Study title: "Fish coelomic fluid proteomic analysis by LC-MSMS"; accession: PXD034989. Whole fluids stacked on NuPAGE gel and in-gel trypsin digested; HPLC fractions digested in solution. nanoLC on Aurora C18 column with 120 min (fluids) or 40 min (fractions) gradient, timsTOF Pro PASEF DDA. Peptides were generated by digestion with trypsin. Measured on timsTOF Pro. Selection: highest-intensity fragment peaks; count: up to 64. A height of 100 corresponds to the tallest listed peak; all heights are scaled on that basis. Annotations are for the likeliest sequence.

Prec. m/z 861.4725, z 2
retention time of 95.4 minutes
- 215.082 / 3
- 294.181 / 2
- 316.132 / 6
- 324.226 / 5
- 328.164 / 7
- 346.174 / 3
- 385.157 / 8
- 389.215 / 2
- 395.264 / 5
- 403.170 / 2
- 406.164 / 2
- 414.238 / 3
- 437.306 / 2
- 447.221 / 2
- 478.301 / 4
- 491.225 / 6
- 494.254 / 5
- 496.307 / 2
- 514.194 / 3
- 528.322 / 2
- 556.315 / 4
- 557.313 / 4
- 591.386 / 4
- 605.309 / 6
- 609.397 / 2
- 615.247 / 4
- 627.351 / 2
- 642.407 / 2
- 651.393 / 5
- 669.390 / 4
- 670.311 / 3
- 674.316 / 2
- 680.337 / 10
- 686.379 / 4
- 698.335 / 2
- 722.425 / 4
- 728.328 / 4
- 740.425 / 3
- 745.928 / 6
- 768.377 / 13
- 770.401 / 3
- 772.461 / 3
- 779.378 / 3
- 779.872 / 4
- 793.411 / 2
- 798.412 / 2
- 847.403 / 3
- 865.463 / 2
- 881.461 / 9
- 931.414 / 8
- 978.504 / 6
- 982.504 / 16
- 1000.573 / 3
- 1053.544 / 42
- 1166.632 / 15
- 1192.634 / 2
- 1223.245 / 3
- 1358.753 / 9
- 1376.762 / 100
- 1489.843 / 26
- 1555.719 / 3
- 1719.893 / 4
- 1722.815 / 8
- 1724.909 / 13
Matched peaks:
215.08 b2-H2O
324.23 internal LPL
328.16 b3-H2O
346.17 b3
395.26 internal PLIA
496.31 internal PLIAT
528.32 a5
556.32 b5
605.31 y5
609.40 internal PLIATL
651.39 b6-H2O
669.39 b6
722.43 b7-H2O
740.43 b7
768.38 y6
881.46 y7
982.50 y8
1053.54 y9
1166.63 y10
1358.75 y12-H2O
1376.76 y12
1489.84 y13
Possible identities:
  MTLPLIATLYLDETK | very high, 99%
Formula: C79H132N16O24S; Precursor mass error: -1.0 ppm; Explained intensity: 63%; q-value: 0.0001; Neutral mass: 1720.930 Da; Stretches of unproven order: M1-T2, P4-L5, L11-K15